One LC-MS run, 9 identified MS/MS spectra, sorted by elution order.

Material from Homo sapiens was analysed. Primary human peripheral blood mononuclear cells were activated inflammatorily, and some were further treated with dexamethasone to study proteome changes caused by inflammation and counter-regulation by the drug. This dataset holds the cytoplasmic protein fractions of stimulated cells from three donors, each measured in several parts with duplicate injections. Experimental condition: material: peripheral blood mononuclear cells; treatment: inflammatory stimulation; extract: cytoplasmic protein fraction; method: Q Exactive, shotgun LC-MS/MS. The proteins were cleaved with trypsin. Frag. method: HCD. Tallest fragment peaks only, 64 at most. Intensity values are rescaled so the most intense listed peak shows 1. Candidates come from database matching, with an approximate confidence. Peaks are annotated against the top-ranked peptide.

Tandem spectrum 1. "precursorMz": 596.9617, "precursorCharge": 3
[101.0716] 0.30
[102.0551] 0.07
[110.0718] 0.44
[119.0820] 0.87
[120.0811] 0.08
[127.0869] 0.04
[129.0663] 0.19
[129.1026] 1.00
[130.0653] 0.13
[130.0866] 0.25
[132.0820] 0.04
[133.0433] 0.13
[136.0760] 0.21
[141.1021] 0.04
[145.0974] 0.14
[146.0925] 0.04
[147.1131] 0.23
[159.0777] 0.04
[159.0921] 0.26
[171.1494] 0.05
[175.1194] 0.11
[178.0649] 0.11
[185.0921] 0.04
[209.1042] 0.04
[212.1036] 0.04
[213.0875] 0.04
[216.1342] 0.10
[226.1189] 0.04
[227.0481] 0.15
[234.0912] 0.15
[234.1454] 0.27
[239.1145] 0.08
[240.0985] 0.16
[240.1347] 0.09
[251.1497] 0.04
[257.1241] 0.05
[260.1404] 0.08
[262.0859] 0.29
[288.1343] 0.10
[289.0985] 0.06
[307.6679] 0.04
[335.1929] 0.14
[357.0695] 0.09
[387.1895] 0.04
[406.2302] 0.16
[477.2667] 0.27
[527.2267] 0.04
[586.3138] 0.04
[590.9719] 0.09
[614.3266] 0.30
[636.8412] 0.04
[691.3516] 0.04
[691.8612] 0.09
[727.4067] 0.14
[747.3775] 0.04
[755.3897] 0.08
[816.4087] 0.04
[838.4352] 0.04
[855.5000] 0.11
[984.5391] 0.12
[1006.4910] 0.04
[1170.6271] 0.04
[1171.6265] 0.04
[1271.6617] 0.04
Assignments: y1 +K 147.11; y2 +S 234.15; y3 +T 335.19; y4 +A 406.23; y5 +A 477.27; y6 +H 614.33; y6^2 307.67; y7 +L 727.41; y8 +K 855.50; y9 +E 984.54; y10 +W 1170.63; b2 +TC(+57.02) 262.09; y1-18 129.10; y1-17 130.09; y2-18 216.13; y3-18^2 159.09; y12-17^2 691.86; y13-18^2 755.39; a2 234.09; internal HA 209.10; internal LH 251.15; internal QQ 257.12; internal TW-28 260.14; internal TW 288.13; internal C(+57.02)Q 289.10; Imm-Q 101.07; Imm-E 102.06; Imm-H 110.07; Imm-C(cam) 133.04; y10 13C 1171.63
Ranked matches: {"TC(+57.02)QQTWEKLHAATSK": "firm, 99%"}
Calculated mass: 1787.8625 Da; Precursor error: +0.4 ppm; Explained intensity: 62%; Source protein: V-type proton ATPase subunit C 1 (ATP6V1C1, P21283); Residues: 14-28; Order not shown by the fragments: T1-C2, Q3-T5

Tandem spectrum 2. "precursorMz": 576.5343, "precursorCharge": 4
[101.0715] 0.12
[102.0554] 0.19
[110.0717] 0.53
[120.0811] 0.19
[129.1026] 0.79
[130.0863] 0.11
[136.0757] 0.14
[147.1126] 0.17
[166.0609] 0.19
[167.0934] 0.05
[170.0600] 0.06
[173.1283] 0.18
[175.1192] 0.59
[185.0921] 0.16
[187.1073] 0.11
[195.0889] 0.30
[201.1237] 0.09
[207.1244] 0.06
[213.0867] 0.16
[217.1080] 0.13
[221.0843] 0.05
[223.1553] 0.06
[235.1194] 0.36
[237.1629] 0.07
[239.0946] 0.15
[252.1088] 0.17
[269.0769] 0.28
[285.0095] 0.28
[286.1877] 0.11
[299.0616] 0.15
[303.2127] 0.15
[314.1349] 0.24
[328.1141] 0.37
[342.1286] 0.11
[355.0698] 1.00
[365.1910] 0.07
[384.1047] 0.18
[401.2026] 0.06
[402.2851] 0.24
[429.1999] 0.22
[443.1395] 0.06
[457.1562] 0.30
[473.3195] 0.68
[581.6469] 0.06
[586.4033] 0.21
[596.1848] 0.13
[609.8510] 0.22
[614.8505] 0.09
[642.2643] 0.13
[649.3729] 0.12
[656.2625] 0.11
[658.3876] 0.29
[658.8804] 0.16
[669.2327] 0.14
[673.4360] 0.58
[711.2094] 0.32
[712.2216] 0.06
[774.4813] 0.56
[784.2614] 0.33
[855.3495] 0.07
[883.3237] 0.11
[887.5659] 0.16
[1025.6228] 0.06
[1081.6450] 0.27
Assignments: y1 +R 175.12; y2 +K 303.21; y3 +V 402.29; y4 +A 473.32; y4^2 237.16; y5 +L 586.40; y6 +S 673.44; y7 +T 774.48; y8 +I 887.57; y10 +GH 1081.65; y11^2 +H 609.85; y12^2 +P 658.39; y2-17 286.19; y12-18^2 649.37; internal PDD 328.11; internal EPD 342.13; internal PHGH 429.20; internal EPDD 457.16; Imm-E 102.06; Imm-H 110.07
Ranked matches: {"(+43.01)-MEEEPDDVPHGHITSLAVKR": "firm, 99%"}
Calculated mass: 2302.1012 Da; Precursor error: +3.0 ppm; Explained intensity: 43%; Source protein: N-alpha-acetyltransferase 11 (NAA11, Q9BSU3); Residues: 60-79; Order not shown by the fragments: M1-V8, G11-H12

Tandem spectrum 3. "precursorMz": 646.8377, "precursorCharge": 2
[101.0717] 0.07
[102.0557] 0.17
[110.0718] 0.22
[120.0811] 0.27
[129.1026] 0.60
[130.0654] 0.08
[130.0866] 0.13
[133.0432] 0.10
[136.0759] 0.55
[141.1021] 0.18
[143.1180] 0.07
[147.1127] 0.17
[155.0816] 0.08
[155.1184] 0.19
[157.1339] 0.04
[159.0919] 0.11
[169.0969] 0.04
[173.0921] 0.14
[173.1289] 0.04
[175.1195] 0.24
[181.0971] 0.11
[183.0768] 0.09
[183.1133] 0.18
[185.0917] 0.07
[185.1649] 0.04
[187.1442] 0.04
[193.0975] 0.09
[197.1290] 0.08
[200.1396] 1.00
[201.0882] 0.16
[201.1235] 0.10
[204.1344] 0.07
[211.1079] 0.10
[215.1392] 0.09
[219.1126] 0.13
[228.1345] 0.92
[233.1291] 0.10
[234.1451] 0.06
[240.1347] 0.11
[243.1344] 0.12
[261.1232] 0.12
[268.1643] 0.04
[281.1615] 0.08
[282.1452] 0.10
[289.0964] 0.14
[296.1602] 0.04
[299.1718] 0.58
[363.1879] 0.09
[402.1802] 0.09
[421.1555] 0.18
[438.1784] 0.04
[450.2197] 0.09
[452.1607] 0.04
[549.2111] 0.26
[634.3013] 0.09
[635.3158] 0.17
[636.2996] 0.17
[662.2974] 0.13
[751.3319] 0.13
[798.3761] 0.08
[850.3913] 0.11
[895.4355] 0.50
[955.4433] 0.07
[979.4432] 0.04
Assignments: y1 +K 147.11; y2 +S 234.15; y5 +C(+57.02)QL 635.32; y6 +Y 798.38; y7 +P 895.44; b2 +NI 228.13; b3 +A 299.17; y1-18 129.10; y1-17 130.09; b2-17 211.11; b3-18 281.16; b3-17 282.15; a2 200.14; internal LS-28 173.13; internal LS-18 183.11; internal VP 197.13; internal LS 201.12; internal PY-28 233.13; internal PY 261.12; internal AVP 268.16; internal C(+57.02)Q 289.10; internal C(+57.02)QL 402.18; internal PYC(+57.02) 421.16; internal YC(+57.02)Q 452.16; internal PYC(+57.02)Q 549.21; internal PYC(+57.02)QL 662.30; Imm-Q 101.07; Imm-C(cam) 133.04; Imm-Y 136.08
Ranked matches: {"NIAVPYC(+57.02)QLSK": "firm, 99%"}
Calculated mass: 1291.6595 Da; Precursor error: +1.1 ppm; Explained intensity: 64%; Source protein: Indoleamine 2,3-dioxygenase 1 (IDO1, P14902); Residues: 106-116; Order not shown by the fragments: N1-I2, C7-L9

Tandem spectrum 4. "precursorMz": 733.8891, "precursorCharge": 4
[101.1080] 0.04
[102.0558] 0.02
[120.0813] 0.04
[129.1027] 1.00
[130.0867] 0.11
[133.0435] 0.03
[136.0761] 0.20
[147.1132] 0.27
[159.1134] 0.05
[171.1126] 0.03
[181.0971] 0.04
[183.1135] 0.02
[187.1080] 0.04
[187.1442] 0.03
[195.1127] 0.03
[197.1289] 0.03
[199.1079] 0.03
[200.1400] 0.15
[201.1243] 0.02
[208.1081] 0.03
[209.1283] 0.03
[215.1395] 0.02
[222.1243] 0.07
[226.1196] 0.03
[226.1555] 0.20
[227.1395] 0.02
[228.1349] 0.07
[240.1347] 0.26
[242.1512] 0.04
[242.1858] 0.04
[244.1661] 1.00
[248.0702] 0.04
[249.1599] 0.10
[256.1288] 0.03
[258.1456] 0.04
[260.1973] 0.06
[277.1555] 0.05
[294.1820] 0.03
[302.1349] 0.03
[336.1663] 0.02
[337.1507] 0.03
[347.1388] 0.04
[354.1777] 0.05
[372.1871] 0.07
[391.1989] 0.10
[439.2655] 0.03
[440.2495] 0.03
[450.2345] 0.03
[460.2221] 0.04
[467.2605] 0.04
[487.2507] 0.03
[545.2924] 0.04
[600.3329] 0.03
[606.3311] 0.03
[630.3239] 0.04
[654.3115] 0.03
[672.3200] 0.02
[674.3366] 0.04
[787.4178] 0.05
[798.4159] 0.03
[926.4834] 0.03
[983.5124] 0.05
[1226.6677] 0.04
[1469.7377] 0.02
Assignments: y1 +K 147.11; y2 +P 244.17; y5 +SVD 545.29; y6 +E 674.34; y7 +L 787.42; y11 1226.67; b2 +EK 258.15; b3 +N 372.19; y1-18 129.10; y1-17 130.09; y2-18 226.16; y2-17 227.14; y4-18 440.25; b2-18 240.13; b3-18 354.18; b4-18 467.26; b5-18 630.32; a1 102.06; internal SV-28 159.11; internal PT-28 171.11; internal PT-18 181.10; internal LS-18 183.11; internal SV 187.11; internal TL-28 187.14; internal TL-18 197.13; internal PT 199.11; internal NL-28 200.14; internal LS 201.12; internal TL 215.14; internal NL 228.13; internal LQ 242.15; internal LK 242.19; internal SC(+57.02) 248.07; internal LY-28 249.16; internal LY 277.16; internal SVD 302.13; internal SC(+57.02)V 347.14; internal NLY 391.20; internal LSC(+57.02)V 460.22; internal KDDK 487.25; Imm-K 101.11; Imm-C(cam) 133.04; Imm-Y 136.08
Ranked matches: {"EKNLYLSC(+57.02)VLKDDKPTLQLESVDPK": "good, 90%"}
Calculated mass: 2931.5263 Da; Precursor error: +0.3 ppm; Explained intensity: 87%; Source protein: Interleukin-1 beta (IL1B, P01584); Residues: 180-204; Order not shown by the fragments: E1-K2, L4-K14, P15-Q18, S21-D23

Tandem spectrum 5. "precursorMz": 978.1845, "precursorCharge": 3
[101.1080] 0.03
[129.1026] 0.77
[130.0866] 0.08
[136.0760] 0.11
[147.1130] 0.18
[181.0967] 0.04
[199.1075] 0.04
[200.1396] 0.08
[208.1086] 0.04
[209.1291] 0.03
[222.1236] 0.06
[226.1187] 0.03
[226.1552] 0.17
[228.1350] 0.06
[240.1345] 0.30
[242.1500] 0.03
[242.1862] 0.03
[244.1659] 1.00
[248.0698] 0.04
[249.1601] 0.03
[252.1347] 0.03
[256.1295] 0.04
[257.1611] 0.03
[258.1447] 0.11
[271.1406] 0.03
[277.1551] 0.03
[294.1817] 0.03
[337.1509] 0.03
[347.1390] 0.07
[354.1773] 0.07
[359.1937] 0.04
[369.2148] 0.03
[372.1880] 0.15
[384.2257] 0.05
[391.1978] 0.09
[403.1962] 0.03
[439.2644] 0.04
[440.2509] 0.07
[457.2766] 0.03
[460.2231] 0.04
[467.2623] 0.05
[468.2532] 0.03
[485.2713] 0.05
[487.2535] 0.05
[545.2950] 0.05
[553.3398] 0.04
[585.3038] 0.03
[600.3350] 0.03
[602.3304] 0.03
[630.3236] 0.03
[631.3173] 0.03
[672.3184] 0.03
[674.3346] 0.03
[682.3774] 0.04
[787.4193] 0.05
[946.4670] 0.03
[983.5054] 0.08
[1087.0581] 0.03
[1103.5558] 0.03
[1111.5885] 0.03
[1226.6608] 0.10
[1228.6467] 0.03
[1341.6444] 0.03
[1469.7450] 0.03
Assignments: y1 +K 147.11; y2 +P 244.17; y3 +D 359.19; y5 +SV 545.30; y6 +E 674.33; y7 +L 787.42; y11 1226.66; b2 +EK 258.14; b3 +N 372.19; b4 +L 485.27; y1-18 129.10; y1-17 130.09; y2-18 226.16; y4-18 440.25; b2-18 240.13; b3-18 354.18; b4-18 467.26; b5-18 630.32; a4 457.28; internal PT-18 181.10; internal PT 199.11; internal NL-28 200.14; internal NL 228.14; internal LQ 242.15; internal LK 242.19; internal SC(+57.02) 248.07; internal LY-28 249.16; internal LY 277.16; internal SC(+57.02)V 347.14; internal NLY 391.20; internal LSC(+57.02)V 460.22; internal KDDK 487.25; internal PTLQLE 682.38; Imm-K 101.11; Imm-Y 136.08
Ranked matches: {"EKNLYLSC(+57.02)VLKDDKPTLQLESVDPK": "good, 90%"}
Calculated mass: 2931.5263 Da; Precursor error: +1.8 ppm; Explained intensity: 81%; Source protein: Interleukin-1 beta (IL1B, P01584); Residues: 180-204; Order not shown by the fragments: E1-K2, Y5-K14, P15-Q18, S21-V22

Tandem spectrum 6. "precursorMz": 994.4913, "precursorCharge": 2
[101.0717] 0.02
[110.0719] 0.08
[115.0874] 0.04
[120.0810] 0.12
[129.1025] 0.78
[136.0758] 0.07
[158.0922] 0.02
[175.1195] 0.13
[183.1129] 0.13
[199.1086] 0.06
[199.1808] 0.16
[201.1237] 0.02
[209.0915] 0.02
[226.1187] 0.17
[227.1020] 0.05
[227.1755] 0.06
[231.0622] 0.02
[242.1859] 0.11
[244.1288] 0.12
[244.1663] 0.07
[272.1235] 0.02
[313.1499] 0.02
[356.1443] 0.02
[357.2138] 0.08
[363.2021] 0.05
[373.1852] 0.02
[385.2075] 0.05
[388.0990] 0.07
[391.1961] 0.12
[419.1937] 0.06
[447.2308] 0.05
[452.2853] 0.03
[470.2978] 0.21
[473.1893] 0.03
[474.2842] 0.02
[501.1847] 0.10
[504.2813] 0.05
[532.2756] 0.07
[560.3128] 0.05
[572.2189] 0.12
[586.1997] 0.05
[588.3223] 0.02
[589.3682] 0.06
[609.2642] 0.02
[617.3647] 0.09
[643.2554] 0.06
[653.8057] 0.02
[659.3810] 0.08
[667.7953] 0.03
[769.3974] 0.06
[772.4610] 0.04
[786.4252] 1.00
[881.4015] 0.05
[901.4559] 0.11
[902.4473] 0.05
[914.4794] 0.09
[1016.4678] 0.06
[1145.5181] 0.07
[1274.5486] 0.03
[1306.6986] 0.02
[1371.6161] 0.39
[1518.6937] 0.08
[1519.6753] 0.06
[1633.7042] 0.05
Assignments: y1 +R 175.12; y3 +WL 474.28; y4 +N 588.32; y6 +PT 786.43; y7 +D 901.46; y8 +D 1016.47; y9 +E 1145.52; y10 +E 1274.55; y11 +P 1371.62; y12 +F 1518.69; y13 +D 1633.70; y14^2 +K 881.40; b2 +IL 227.18; b4 +KD 470.30; b5 +F 617.36; y1-17 158.09; y6-17 769.40; b4-18 452.29; a2 199.18; a5 589.37; internal PT 199.11; internal PE-18 209.09; internal PE 227.10; internal DD 231.06; internal LK 242.19; internal KD 244.13; internal PTN 313.15; internal PEE 356.14; internal LKD 357.21; internal KDF 391.20; internal LKDF 504.28; internal PEEDD 586.20; Imm-F 120.08
Ranked matches: {"ILKDFPEEDDPTNWLR": "firm, 99%"}
Calculated mass: 1986.9687 Da; Precursor error: -0.3 ppm; Explained intensity: 58%; Source protein: Neutrophil cytosol factor 4 (NCF4, Q15080); Residues: 226-241; Order not shown by the fragments: P11-T12, W14-L15

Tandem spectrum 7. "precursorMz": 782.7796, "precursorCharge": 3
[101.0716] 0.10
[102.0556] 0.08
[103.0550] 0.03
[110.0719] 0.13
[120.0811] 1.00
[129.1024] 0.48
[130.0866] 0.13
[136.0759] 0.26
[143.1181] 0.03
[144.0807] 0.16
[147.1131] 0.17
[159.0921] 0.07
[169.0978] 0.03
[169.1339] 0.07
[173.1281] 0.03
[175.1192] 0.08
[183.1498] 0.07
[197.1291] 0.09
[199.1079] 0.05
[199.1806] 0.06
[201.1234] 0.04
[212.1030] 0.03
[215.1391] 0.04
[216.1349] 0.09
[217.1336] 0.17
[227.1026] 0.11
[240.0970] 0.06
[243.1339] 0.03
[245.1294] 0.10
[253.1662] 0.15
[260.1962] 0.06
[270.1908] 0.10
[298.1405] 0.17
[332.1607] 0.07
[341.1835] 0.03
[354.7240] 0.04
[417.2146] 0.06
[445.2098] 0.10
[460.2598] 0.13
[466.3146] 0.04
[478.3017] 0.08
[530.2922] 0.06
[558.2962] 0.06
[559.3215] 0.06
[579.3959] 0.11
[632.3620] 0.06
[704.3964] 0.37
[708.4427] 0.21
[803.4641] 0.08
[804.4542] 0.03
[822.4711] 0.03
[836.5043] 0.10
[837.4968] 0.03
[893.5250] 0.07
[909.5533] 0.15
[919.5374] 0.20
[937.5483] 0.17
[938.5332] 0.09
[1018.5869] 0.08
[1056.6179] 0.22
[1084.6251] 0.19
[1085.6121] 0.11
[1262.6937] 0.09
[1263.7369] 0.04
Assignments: y1 +K 147.11; y2 +L 260.20; y4 +AF 478.30; y6 +PE 704.40; y7 +V 803.46; y9 +SK 1018.59; y11 +PF 1262.69; b2 +IR 270.19; b4 +PV 466.31; b5 +I 579.40; b6 +E 708.44; b6^2 354.72; b7 +Q 836.50; b8 +T 937.55; b9 +F 1084.63; y1-18 129.10; y1-17 130.09; b2-17 253.17; b3-18^2 175.12; b8-18 919.54; a8 909.55; a9 1056.62; internal PV-28 169.13; internal PV 197.13; internal PE-28 199.11; internal IE-28 215.14; internal SK 216.13; internal FP-28 217.13; internal PE 227.10; internal IE 243.13; internal FP 245.13; internal PEA 298.14; internal PFS 332.16; internal PEAF 445.21; internal PFSKV 559.32; Imm-Q 101.07; Imm-E 102.06; Imm-F 120.08
Ranked matches: {"IRPVIEQTFPFSKVPEAFLK": "firm, 99%"}
Calculated mass: 2345.3147 Da; Precursor error: +1.0 ppm; Explained intensity: 76%; Source protein: NAD(P)H oxidoreductase RTN4IP1, mitochondrial (RTN4IP1, Q8WWV3); Residues: 362-381; Order not shown by the fragments: I1-R2, P3-V4, P10-F11, S12-K13, P15-E16, A17-F18

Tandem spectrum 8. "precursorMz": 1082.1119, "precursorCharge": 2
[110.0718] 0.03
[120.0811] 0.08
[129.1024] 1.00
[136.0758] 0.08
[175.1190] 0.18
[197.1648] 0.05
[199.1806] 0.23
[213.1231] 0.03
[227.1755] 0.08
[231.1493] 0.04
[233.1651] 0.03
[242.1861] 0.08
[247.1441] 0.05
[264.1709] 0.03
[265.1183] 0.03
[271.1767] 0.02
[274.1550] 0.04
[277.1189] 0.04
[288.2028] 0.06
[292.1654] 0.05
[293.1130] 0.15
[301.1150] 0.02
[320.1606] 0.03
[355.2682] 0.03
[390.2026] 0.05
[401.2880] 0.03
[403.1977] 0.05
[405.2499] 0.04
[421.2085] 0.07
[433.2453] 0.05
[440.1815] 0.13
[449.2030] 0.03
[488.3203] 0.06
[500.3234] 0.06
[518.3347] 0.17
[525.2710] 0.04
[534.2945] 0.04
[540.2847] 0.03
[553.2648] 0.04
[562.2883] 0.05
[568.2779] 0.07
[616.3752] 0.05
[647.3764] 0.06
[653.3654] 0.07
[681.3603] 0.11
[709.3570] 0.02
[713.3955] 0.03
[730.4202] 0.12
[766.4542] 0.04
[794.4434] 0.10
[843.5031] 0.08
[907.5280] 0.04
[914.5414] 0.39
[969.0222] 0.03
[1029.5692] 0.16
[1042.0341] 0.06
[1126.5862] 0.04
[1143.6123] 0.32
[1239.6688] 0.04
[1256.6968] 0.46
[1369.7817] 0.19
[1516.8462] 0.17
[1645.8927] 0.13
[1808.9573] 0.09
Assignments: y1 +R 175.12; y2 +I 288.20; y3 +I 401.29; y4 +S 488.32; y5 +Q 616.38; y6 +N 730.42; y7 +L 843.50; y8 +A 914.54; y9 +D 1029.57; y10 +N 1143.61; y11 +L 1256.70; y12 +I 1369.78; y13 +F 1516.85; y14 +E 1645.89; y15 +Y 1808.96; y16^2 +K 969.02; b2 +II 227.18; b3 +K 355.27; b4 +Y 518.33; b5 +E 647.38; b6 +F 794.44; b7 +I 907.53; y2-17 271.18; y6-17 713.40; y10-17 1126.59; y11-17 1239.67; b4-18 500.32; a2 199.18; a6 766.45; internal IK 242.19; internal KY-28 264.17; internal YE-28 265.12; internal EF 277.12; internal KY 292.17; internal YE 293.11; internal NDA 301.12; internal EFI 390.20; internal KYE-18 403.20; internal IKY 405.25; internal KYE 421.21; internal YEF 440.18; internal IKYE 534.29; internal YEFI 553.26; internal KYEF 568.28; Imm-F 120.08; Imm-Y 136.08
Ranked matches: {"IIKYEFILNDALNQSIIR": "firm, 99%"}
Calculated mass: 2162.2099 Da; Precursor error: -0.3 ppm; Explained intensity: 72%; Source protein: Interleukin-1 alpha (IL1A, P01583); Residues: 129-146; Order not shown by the fragments: none

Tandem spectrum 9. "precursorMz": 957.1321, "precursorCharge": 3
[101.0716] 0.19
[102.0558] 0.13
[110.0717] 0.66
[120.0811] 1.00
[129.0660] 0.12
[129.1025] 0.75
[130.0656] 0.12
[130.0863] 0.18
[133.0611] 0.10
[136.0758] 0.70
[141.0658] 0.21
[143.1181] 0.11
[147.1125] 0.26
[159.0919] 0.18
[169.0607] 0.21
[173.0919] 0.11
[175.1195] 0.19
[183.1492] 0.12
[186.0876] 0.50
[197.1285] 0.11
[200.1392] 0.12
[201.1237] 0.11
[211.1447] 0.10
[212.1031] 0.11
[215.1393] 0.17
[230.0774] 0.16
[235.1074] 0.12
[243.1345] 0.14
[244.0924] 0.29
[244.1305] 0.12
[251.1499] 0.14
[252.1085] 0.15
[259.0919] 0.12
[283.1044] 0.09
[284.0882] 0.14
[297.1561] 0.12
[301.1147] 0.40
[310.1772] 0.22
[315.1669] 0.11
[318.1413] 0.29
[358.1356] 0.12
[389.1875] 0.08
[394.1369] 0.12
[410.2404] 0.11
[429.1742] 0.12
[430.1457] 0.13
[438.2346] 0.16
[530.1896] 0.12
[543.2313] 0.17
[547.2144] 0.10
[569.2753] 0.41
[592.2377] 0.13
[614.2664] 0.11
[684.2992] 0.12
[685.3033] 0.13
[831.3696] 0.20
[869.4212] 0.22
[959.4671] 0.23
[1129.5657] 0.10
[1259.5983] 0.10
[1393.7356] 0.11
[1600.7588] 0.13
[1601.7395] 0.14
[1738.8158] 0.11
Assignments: y1 +K 147.11; y2 +Y 310.18; y4 +GA 438.23; y5 +M 569.28; y6 +D 684.30; y7 +F 831.37; y8 +K 959.47; y10 +AV 1129.57; y14 1600.76; y15^2 +H 869.42; b2 +AN 186.09; b3 +D 301.11; b4 +Q 429.17; b5 +Y 592.24; y1-18 129.10; y1-17 130.09; b2-17 169.06; b3-18 283.10; b3-17 284.09; internal GA 129.07; internal TA 173.09; internal LT-18 197.13; internal LT 215.14; internal ND 230.08; internal AY 235.11; internal DQ 244.09; internal TAA 244.13; internal LH 251.15; internal HN 252.11; internal TAAA 315.17; internal NDQ 358.14; Imm-Q 101.07; Imm-E 102.06; Imm-H 110.07; Imm-F 120.08; Imm-Y 136.08
Ranked matches: {"ANDQYLTAAALHNLDEAVKFDMGAYK": "firm, 99%"}
Calculated mass: 2868.3752 Da; Precursor error: -0.3 ppm; Explained intensity: 71%; Source protein: Interleukin-1 alpha (IL1A, P01583); Residues: 147-172; Order not shown by the fragments: A1-N2, L6-L11, N13-E16, A17-V18, G23-A24